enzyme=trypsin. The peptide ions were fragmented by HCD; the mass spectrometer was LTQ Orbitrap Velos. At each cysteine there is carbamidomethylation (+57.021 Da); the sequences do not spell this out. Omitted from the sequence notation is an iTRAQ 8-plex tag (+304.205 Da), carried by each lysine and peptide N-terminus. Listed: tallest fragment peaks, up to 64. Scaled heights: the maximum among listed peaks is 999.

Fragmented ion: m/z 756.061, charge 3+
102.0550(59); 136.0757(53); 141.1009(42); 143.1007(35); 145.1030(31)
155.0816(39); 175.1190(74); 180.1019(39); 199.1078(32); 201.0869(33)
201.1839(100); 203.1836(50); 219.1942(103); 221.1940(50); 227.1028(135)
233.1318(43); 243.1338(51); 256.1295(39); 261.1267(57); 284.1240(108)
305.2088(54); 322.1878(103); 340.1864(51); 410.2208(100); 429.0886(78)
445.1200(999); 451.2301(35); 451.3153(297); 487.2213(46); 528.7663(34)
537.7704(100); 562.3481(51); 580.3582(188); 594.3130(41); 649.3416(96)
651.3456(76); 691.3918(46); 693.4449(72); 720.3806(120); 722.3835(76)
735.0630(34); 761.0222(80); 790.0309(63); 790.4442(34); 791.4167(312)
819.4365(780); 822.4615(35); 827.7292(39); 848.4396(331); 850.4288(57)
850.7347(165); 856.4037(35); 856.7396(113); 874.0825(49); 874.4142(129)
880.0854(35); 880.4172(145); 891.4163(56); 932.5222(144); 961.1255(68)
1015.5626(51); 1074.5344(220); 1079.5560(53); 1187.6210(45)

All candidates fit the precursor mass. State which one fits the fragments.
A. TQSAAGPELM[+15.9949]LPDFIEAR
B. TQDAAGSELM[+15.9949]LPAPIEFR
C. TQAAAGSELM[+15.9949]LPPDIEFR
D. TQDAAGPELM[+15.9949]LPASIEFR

Chosen: D (TQDAAGPELM[+15.9949]LPASIEFR). In terms of matched b and y ions, the counts are 1 for A, 7 for B, 4 for C and 15 for D.

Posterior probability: 99%
Fragment matches: 102.0550 -> immonium E; 175.1190 -> y1; 256.1295 -> internal-PAS; 284.1240 -> internal-GPE; 305.2088 -> cleaved tag; 322.1878 -> y2; 340.1864 -> internal-PEL; 410.2208 -> y7++; 451.2301 -> y3; 487.2213 -> internal-PELM[+15.9949]; 649.3416 -> b3; 651.3456 -> y5; 720.3806 -> b4; 722.3835 -> y6; 791.4167 -> b5; 819.4365 -> y7; 848.4396 -> b6; 932.5222 -> y8; 1015.5626 -> y9-CH4SO; 1074.5344 -> b8; 1079.5560 -> y9; 1187.6210 -> b9